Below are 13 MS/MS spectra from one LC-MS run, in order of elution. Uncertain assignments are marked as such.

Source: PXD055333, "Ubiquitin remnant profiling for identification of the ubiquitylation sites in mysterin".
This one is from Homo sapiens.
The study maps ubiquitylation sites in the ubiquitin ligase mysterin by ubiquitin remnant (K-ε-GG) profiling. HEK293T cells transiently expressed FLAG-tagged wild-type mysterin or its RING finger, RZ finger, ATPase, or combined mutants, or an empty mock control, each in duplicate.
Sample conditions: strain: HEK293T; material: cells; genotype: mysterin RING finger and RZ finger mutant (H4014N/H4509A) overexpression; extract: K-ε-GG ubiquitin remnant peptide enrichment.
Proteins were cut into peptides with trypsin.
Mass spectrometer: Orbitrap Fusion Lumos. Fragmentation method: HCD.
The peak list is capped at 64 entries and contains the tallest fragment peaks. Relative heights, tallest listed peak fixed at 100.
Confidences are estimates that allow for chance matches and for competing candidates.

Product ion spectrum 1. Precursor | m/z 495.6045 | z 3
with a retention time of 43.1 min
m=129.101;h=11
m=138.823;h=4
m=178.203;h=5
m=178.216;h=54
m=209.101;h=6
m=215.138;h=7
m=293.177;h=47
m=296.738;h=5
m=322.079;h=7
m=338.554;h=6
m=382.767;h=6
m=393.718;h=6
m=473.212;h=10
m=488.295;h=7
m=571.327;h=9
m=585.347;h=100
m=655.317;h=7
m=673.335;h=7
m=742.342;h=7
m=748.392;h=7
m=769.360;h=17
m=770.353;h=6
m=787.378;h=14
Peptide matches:
  TYHALSNLPK[GG]AR: fairly high
Measured neutral mass: 1483.792 Da
Fragment ions:
m=129.101;h=11 (n/a)
m=138.823;h=4 (n/a)
m=178.203;h=5 (n/a)
m=178.216;h=54 (n/a)
m=209.101;h=6 (n/a)
m=215.138;h=7 (n/a)
m=293.177;h=47 (y4 2+)
m=296.738;h=5 (n/a)
m=322.079;h=7 (n/a)
m=338.554;h=6 (n/a)
m=382.767;h=6 (n/a)
m=393.718;h=6 (n/a)
m=473.212;h=10 (b4)
m=488.295;h=7 (y3)
m=571.327;h=9 (n/a)
m=585.347;h=100 (y4)
m=655.317;h=7 (b6-H2O)
m=673.335;h=7 (b6)
m=742.342;h=7 (n/a)
m=748.392;h=7 (n/a)
m=769.360;h=17 (b7-H2O)
m=770.353;h=6 (b7-NH3)
m=787.378;h=14 (b7)

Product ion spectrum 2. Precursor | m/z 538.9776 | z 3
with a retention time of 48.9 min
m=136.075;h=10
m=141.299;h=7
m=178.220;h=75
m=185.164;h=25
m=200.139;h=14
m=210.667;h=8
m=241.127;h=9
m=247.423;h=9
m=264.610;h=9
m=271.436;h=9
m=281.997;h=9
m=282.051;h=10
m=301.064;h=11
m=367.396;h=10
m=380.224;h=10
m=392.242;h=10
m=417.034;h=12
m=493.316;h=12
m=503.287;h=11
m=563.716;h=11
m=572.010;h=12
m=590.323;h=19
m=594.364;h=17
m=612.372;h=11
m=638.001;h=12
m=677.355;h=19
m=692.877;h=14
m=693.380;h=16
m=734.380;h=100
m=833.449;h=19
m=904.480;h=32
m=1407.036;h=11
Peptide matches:
  VLQATVVAVGSGSK[GG]GK: medium
  VLQATVVAVGSGSKGK[GG]: very low
Positional isomers that this scan does not fully resolve.
Measured neutral mass: 1613.911 Da
Fragment ions (first sequence):
m=136.075;h=10 (n/a)
m=141.299;h=7 (n/a)
m=178.220;h=75 (n/a)
m=185.164;h=25 (a2)
m=200.139;h=14 (n/a)
m=210.667;h=8 (n/a)
m=241.127;h=9 (n/a)
m=247.423;h=9 (n/a)
m=264.610;h=9 (n/a)
m=271.436;h=9 (n/a)
m=281.997;h=9 (n/a)
m=282.051;h=10 (n/a)
m=301.064;h=11 (n/a)
m=367.396;h=10 (n/a)
m=380.224;h=10 (n/a)
m=392.242;h=10 (n/a)
m=417.034;h=12 (n/a)
m=493.316;h=12 (n/a)
m=503.287;h=11 (n/a)
m=563.716;h=11 (n/a)
m=572.010;h=12 (n/a)
m=590.323;h=19 (y5)
m=594.364;h=17 (b6-H2O)
m=612.372;h=11 (b6)
m=638.001;h=12 (n/a)
m=677.355;h=19 (y6)
m=692.877;h=14 (y14-H2O 2+)
m=693.380;h=16 (y14-NH3 2+)
m=734.380;h=100 (y7)
m=833.449;h=19 (y8)
m=904.480;h=32 (y9)
m=1407.036;h=11 (n/a)

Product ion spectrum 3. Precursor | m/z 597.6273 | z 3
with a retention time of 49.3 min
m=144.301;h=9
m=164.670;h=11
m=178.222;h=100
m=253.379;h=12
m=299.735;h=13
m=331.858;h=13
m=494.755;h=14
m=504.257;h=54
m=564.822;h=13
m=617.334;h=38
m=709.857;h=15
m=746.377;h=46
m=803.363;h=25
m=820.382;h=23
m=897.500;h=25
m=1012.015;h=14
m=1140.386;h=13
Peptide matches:
  KDEPDAFK[GG]ELGTGNR: fairly high
Measured neutral mass: 1789.860 Da
Fragment ions:
m=144.301;h=9 (n/a)
m=164.670;h=11 (n/a)
m=178.222;h=100 (n/a)
m=253.379;h=12 (n/a)
m=299.735;h=13 (n/a)
m=331.858;h=13 (n/a)
m=494.755;h=14 (y8 2+)
m=504.257;h=54 (y5)
m=564.822;h=13 (n/a)
m=617.334;h=38 (y6)
m=709.857;h=15 (y12 2+)
m=746.377;h=46 (y7)
m=803.363;h=25 (b7)
m=820.382;h=23 (n/a)
m=897.500;h=25 (n/a)
m=1012.015;h=14 (n/a)
m=1140.386;h=13 (n/a)

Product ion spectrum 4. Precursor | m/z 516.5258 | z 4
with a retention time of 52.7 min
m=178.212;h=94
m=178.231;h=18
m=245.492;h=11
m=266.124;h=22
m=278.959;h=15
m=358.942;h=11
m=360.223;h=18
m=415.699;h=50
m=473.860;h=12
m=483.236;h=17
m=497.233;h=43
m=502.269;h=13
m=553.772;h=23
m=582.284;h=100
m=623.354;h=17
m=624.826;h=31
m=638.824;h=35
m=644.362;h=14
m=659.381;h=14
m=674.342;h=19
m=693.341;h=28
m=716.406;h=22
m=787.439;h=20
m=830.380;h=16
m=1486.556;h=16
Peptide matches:
  HQAQIDHYLGLANK[GG]NVK: fairly high
Measured neutral mass: 2062.074 Da
Fragment ions:
m=178.212;h=94 (n/a)
m=178.231;h=18 (n/a)
m=245.492;h=11 (n/a)
m=266.124;h=22 (b2)
m=278.959;h=15 (n/a)
m=358.942;h=11 (n/a)
m=360.223;h=18 (y3)
m=415.699;h=50 (b7 2+)
m=473.860;h=12 (n/a)
m=483.236;h=17 (n/a)
m=497.233;h=43 (b8 2+)
m=502.269;h=13 (n/a)
m=553.772;h=23 (b9 2+)
m=582.284;h=100 (b10 2+)
m=623.354;h=17 (n/a)
m=624.826;h=31 (n/a)
m=638.824;h=35 (b11 2+)
m=644.362;h=14 (n/a)
m=659.381;h=14 (n/a)
m=674.342;h=19 (b12 2+)
m=693.341;h=28 (b6)
m=716.406;h=22 (y5)
m=787.439;h=20 (y6)
m=830.380;h=16 (b7)
m=1486.556;h=16 (n/a)

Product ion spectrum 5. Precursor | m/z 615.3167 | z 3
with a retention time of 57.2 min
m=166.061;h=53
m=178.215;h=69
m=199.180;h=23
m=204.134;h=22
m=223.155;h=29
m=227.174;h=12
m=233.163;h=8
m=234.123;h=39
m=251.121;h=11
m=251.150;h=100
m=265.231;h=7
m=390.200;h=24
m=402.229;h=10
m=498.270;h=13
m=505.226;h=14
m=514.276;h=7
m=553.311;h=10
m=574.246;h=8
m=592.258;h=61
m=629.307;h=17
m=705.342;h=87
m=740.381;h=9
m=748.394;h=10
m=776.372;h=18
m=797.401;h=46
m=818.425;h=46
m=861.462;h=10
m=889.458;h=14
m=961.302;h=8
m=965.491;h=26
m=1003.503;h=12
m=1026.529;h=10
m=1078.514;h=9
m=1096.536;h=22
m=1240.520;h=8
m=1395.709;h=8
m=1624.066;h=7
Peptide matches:
  IHPTGK[GG]MFILSDGEGK: high
Measured neutral mass: 1842.928 Da
Fragment ions:
m=166.061;h=53 (n/a)
m=178.215;h=69 (n/a)
m=199.180;h=23 (int(IL-CO))
m=204.134;h=22 (y2)
m=223.155;h=29 (a2)
m=227.174;h=12 (int(IL))
m=233.163;h=8 (n/a)
m=234.123;h=39 (n/a)
m=251.121;h=11 (n/a)
m=251.150;h=100 (b2)
m=265.231;h=7 (n/a)
m=390.200;h=24 (y4)
m=402.229;h=10 (n/a)
m=498.270;h=13 (int(PTGK[GG]))
m=505.226;h=14 (y5)
m=514.276;h=7 (n/a)
m=553.311;h=10 (n/a)
m=574.246;h=8 (y6-H2O)
m=592.258;h=61 (y6)
m=629.307;h=17 (int(PTGK[GG]M))
m=705.342;h=87 (y7)
m=740.381;h=9 (n/a)
m=748.394;h=10 (n/a)
m=776.372;h=18 (int(PTGK[GG]MF))
m=797.401;h=46 (y14 2+)
m=818.425;h=46 (y8)
m=861.462;h=10 (n/a)
m=889.458;h=14 (n/a)
m=961.302;h=8 (n/a)
m=965.491;h=26 (y9)
m=1003.503;h=12 (n/a)
m=1026.529;h=10 (b8)
m=1078.514;h=9 (y10-H2O)
m=1096.536;h=22 (y10)
m=1240.520;h=8 (n/a)
m=1395.709;h=8 (y12)
m=1624.066;h=7 (n/a)

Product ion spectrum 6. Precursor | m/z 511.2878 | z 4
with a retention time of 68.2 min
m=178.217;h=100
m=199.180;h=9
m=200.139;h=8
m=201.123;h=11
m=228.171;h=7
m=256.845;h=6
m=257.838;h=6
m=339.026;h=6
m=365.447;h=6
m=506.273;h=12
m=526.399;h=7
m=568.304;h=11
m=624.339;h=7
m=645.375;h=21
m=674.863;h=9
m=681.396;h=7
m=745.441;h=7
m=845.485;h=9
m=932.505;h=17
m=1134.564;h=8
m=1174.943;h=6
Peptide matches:
  KVPDK[GG]LLDSSTVTHLFK: medium
  K[GG]VPDKLLDSSTVTHLFK: very low
Positional isomers that this scan does not fully resolve.
Measured neutral mass: 2041.122 Da
Fragment ions (first sequence):
m=178.217;h=100 (n/a)
m=199.180;h=9 (n/a)
m=200.139;h=8 (n/a)
m=201.123;h=11 (n/a)
m=228.171;h=7 (b2)
m=256.845;h=6 (n/a)
m=257.838;h=6 (n/a)
m=339.026;h=6 (n/a)
m=365.447;h=6 (n/a)
m=506.273;h=12 (n/a)
m=526.399;h=7 (n/a)
m=568.304;h=11 (n/a)
m=624.339;h=7 (y11 2+)
m=645.375;h=21 (y5)
m=674.863;h=9 (n/a)
m=681.396;h=7 (int(PDK[GG]LL))
m=745.441;h=7 (n/a)
m=845.485;h=9 (y7)
m=932.505;h=17 (y8)
m=1134.564;h=8 (y10)
m=1174.943;h=6 (n/a)

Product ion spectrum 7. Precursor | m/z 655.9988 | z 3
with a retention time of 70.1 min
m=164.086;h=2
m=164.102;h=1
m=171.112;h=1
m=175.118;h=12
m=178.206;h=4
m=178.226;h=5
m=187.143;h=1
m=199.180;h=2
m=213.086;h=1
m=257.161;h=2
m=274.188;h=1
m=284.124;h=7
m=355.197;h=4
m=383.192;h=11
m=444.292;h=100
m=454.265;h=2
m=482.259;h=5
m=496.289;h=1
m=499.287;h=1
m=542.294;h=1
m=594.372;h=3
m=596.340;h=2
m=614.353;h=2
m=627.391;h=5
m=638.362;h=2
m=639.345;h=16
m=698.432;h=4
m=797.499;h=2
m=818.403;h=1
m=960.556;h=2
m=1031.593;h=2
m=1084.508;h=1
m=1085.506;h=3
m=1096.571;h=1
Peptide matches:
  YDPATNSWAYVAPLK[GG]R: fairly high
Measured neutral mass: 1964.975 Da
Fragment ions:
m=164.086;h=2 (n/a)
m=164.102;h=1 (n/a)
m=171.112;h=1 (n/a)
m=175.118;h=12 (y1)
m=178.206;h=4 (n/a)
m=178.226;h=5 (n/a)
m=187.143;h=1 (n/a)
m=199.180;h=2 (n/a)
m=213.086;h=1 (n/a)
m=257.161;h=2 (y3-NH3 2+)
m=274.188;h=1 (n/a)
m=284.124;h=7 (n/a)
m=355.197;h=4 (n/a)
m=383.192;h=11 (n/a)
m=444.292;h=100 (n/a)
m=454.265;h=2 (n/a)
m=482.259;h=5 (n/a)
m=496.289;h=1 (n/a)
m=499.287;h=1 (n/a)
m=542.294;h=1 (n/a)
m=594.372;h=3 (n/a)
m=596.340;h=2 (n/a)
m=614.353;h=2 (n/a)
m=627.391;h=5 (y4)
m=638.362;h=2 (n/a)
m=639.345;h=16 (n/a)
m=698.432;h=4 (y5)
m=797.499;h=2 (y6)
m=818.403;h=1 (n/a)
m=960.556;h=2 (y7)
m=1031.593;h=2 (y8)
m=1084.508;h=1 (n/a)
m=1085.506;h=3 (n/a)
m=1096.571;h=1 (n/a)

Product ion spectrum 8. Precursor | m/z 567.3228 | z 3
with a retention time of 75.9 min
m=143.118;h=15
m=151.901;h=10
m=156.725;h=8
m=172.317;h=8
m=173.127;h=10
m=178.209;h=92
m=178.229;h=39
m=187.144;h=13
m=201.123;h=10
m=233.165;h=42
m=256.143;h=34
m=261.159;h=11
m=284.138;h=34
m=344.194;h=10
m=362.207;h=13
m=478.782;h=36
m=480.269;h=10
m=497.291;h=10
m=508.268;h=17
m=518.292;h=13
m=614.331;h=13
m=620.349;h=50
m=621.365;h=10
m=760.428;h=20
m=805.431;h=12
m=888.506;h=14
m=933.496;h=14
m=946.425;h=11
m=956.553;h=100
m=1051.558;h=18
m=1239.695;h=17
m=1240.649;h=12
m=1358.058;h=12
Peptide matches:
  LFTVPWPVK[GG]GSNIK: fairly high
Measured neutral mass: 1698.947 Da
Fragment ions:
m=143.118;h=15 (n/a)
m=151.901;h=10 (n/a)
m=156.725;h=8 (n/a)
m=172.317;h=8 (n/a)
m=173.127;h=10 (int(TV-CO))
m=178.209;h=92 (n/a)
m=178.229;h=39 (n/a)
m=187.144;h=13 (n/a)
m=201.123;h=10 (int(TV))
m=233.165;h=42 (a2)
m=256.143;h=34 (int(PW-CO))
m=261.159;h=11 (b2)
m=284.138;h=34 (int(PW))
m=344.194;h=10 (b3-H2O)
m=362.207;h=13 (b3)
m=478.782;h=36 (y8 2+)
m=480.269;h=10 (n/a)
m=497.291;h=10 (n/a)
m=508.268;h=17 (n/a)
m=518.292;h=13 (y5)
m=614.331;h=13 (n/a)
m=620.349;h=50 (b10 2+)
m=621.365;h=10 (n/a)
m=760.428;h=20 (y6)
m=805.431;h=12 (n/a)
m=888.506;h=14 (n/a)
m=933.496;h=14 (n/a)
m=946.425;h=11 (n/a)
m=956.553;h=100 (y8)
m=1051.558;h=18 (n/a)
m=1239.695;h=17 (b10)
m=1240.649;h=12 (n/a)
m=1358.058;h=12 (n/a)

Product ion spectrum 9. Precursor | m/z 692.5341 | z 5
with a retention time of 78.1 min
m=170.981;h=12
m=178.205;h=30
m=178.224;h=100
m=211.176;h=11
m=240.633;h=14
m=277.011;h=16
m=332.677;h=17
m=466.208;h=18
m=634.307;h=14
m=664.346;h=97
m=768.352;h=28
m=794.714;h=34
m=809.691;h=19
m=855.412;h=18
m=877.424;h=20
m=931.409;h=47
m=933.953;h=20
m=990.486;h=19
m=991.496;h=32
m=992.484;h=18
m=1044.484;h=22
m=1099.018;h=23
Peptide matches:
  HK[GG]GEMAYIVVQNHMNLSENASNNVPFSWK: fairly high
Measured neutral mass: 3457.634 Da
Fragment ions:
m=170.981;h=12 (n/a)
m=178.205;h=30 (n/a)
m=178.224;h=100 (n/a)
m=211.176;h=11 (n/a)
m=240.633;h=14 (n/a)
m=277.011;h=16 (n/a)
m=332.677;h=17 (y5 2+)
m=466.208;h=18 (b7 2+)
m=634.307;h=14 (n/a)
m=664.346;h=97 (y5)
m=768.352;h=28 (b6)
m=794.714;h=34 (n/a)
m=809.691;h=19 (n/a)
m=855.412;h=18 (n/a)
m=877.424;h=20 (n/a)
m=931.409;h=47 (b7)
m=933.953;h=20 (b15 2+)
m=990.486;h=19 (b16 2+)
m=991.496;h=32 (y8)
m=992.484;h=18 (n/a)
m=1044.484;h=22 (b8)
m=1099.018;h=23 (n/a)

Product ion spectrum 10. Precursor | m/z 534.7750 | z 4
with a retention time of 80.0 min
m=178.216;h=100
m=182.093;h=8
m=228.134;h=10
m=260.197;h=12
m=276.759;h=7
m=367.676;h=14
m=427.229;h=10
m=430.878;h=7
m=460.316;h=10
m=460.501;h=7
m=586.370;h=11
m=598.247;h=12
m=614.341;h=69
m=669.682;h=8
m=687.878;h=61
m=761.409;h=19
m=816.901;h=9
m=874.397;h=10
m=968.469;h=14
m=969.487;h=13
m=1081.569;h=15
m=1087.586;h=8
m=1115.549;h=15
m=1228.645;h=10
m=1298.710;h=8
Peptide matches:
  QDK[GG]EFFGLRDYYSLIK: fairly high
Measured neutral mass: 2135.071 Da
Fragment ions:
m=178.216;h=100 (n/a)
m=182.093;h=8 (n/a)
m=228.134;h=10 (n/a)
m=260.197;h=12 (y2)
m=276.759;h=7 (n/a)
m=367.676;h=14 (n/a)
m=427.229;h=10 (n/a)
m=430.878;h=7 (n/a)
m=460.316;h=10 (y4)
m=460.501;h=7 (n/a)
m=586.370;h=11 (n/a)
m=598.247;h=12 (b4-NH3)
m=614.341;h=69 (y10 2+)
m=669.682;h=8 (n/a)
m=687.878;h=61 (y11 2+)
m=761.409;h=19 (y12 2+)
m=816.901;h=9 (n/a)
m=874.397;h=10 (n/a)
m=968.469;h=14 (n/a)
m=969.487;h=13 (n/a)
m=1081.569;h=15 (n/a)
m=1087.586;h=8 (n/a)
m=1115.549;h=15 (n/a)
m=1228.645;h=10 (n/a)
m=1298.710;h=8 (n/a)

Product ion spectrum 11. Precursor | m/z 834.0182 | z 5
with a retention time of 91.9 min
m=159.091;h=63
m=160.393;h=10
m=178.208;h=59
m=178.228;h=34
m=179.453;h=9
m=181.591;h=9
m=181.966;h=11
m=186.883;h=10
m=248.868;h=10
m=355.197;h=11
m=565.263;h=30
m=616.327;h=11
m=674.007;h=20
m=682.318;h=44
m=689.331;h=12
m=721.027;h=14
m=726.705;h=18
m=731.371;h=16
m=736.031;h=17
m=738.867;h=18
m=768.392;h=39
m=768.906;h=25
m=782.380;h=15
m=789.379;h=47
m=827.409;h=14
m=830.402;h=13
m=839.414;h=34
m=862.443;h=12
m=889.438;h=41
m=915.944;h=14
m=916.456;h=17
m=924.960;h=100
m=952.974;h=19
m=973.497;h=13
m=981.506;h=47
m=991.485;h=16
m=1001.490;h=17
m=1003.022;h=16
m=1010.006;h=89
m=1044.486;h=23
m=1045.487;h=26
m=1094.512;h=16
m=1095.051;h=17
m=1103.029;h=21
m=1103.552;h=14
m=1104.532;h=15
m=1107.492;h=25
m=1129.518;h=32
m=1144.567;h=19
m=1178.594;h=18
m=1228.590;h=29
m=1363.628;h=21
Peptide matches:
  RPGEEGTVMSLAGKYTLNNWLATVTLGQAGMHATYYHK: fairly high
Measured neutral mass: 4165.055 Da
Fragment ions:
m=159.091;h=63 (imm W)
m=160.393;h=10 (n/a)
m=178.208;h=59 (n/a)
m=178.228;h=34 (n/a)
m=179.453;h=9 (n/a)
m=181.591;h=9 (n/a)
m=181.966;h=11 (n/a)
m=186.883;h=10 (n/a)
m=248.868;h=10 (n/a)
m=355.197;h=11 (n/a)
m=565.263;h=30 (n/a)
m=616.327;h=11 (n/a)
m=674.007;h=20 (n/a)
m=682.318;h=44 (y12 2+)
m=689.331;h=12 (n/a)
m=721.027;h=14 (n/a)
m=726.705;h=18 (n/a)
m=731.371;h=16 (n/a)
m=736.031;h=17 (n/a)
m=738.867;h=18 (y13 2+)
m=768.392;h=39 (n/a)
m=768.906;h=25 (n/a)
m=782.380;h=15 (y6)
m=789.379;h=47 (y14 2+)
m=827.409;h=14 (n/a)
m=830.402;h=13 (y22 3+)
m=839.414;h=34 (b16 2+)
m=862.443;h=12 (n/a)
m=889.438;h=41 (y16 2+)
m=915.944;h=14 (y17-H2O 2+)
m=916.456;h=17 (y17-NH3 2+)
m=924.960;h=100 (y17 2+)
m=952.974;h=19 (b18 2+)
m=973.497;h=13 (n/a)
m=981.506;h=47 (y18 2+)
m=991.485;h=16 (n/a)
m=1001.490;h=17 (b19-NH3 2+)
m=1003.022;h=16 (n/a)
m=1010.006;h=89 (b19 2+)
m=1044.486;h=23 (b10)
m=1045.487;h=26 (b10 M+1)
m=1094.512;h=16 (b20-NH3 2+)
m=1095.051;h=17 (n/a)
m=1103.029;h=21 (b20 2+)
m=1103.552;h=14 (n/a)
m=1104.532;h=15 (n/a)
m=1107.492;h=25 (y9)
m=1129.518;h=32 (n/a)
m=1144.567;h=19 (n/a)
m=1178.594;h=18 (n/a)
m=1228.590;h=29 (b12)
m=1363.628;h=21 (y12)

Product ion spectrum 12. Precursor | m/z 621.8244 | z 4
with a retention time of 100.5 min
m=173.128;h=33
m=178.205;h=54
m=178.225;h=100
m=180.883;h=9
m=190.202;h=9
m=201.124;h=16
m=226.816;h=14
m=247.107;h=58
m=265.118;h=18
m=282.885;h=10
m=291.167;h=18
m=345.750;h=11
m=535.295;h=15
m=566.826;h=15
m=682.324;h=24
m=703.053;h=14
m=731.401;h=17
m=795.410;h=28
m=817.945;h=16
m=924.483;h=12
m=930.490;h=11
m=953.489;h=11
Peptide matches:
  EYSLEEVKELLNK[GG]LM[Oxidation]LMSGK: low
  EYSLEEVK[GG]ELLNKLM[Oxidation]LMSGK: very low
  EYSLEEVK[GG]ELLNKLMLM[Oxidation]SGK: very low
Positional isomers that this scan does not fully resolve.
Measured neutral mass: 2483.268 Da
Fragment ions (first sequence):
m=173.128;h=33 (n/a)
m=178.205;h=54 (n/a)
m=178.225;h=100 (n/a)
m=180.883;h=9 (n/a)
m=190.202;h=9 (n/a)
m=201.124;h=16 (n/a)
m=226.816;h=14 (n/a)
m=247.107;h=58 (n/a)
m=265.118;h=18 (a2)
m=282.885;h=10 (n/a)
m=291.167;h=18 (y3)
m=345.750;h=11 (n/a)
m=535.295;h=15 (y5)
m=566.826;h=15 (n/a)
m=682.324;h=24 (y6)
m=703.053;h=14 (n/a)
m=731.401;h=17 (y18 3+)
m=795.410;h=28 (y7)
m=817.945;h=16 (y13 2+)
m=924.483;h=12 (n/a)
m=930.490;h=11 (n/a)
m=953.489;h=11 (n/a)

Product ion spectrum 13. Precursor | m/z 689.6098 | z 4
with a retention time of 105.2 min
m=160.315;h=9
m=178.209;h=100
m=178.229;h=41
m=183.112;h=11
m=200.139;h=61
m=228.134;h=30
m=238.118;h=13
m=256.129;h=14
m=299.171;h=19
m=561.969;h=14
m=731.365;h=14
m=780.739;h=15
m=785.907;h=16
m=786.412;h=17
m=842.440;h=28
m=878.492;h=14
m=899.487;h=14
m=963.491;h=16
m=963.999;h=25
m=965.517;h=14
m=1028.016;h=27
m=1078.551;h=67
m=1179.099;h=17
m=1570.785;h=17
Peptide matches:
  NLATTVTEEILEK[GG]SFSEFGKLER: fairly high
  NLATTVTEEILEKSFSEFGK[GG]LER: very low
Positional isomers that this scan does not fully resolve.
Measured neutral mass: 2754.410 Da
Fragment ions (first sequence):
m=160.315;h=9 (n/a)
m=178.209;h=100 (n/a)
m=178.229;h=41 (n/a)
m=183.112;h=11 (n/a)
m=200.139;h=61 (a2)
m=228.134;h=30 (b2)
m=238.118;h=13 (n/a)
m=256.129;h=14 (n/a)
m=299.171;h=19 (b3)
m=561.969;h=14 (y13 3+)
m=731.365;h=14 (n/a)
m=780.739;h=15 (n/a)
m=785.907;h=16 (y12 2+)
m=786.412;h=17 (y12 2+ M+1)
m=842.440;h=28 (y13 2+)
m=878.492;h=14 (n/a)
m=899.487;h=14 (n/a)
m=963.491;h=16 (y15 2+)
m=963.999;h=25 (y15 2+ M+1)
m=965.517;h=14 (y8)
m=1028.016;h=27 (y16 2+)
m=1078.551;h=67 (y17 2+)
m=1179.099;h=17 (n/a)
m=1570.785;h=17 (y12)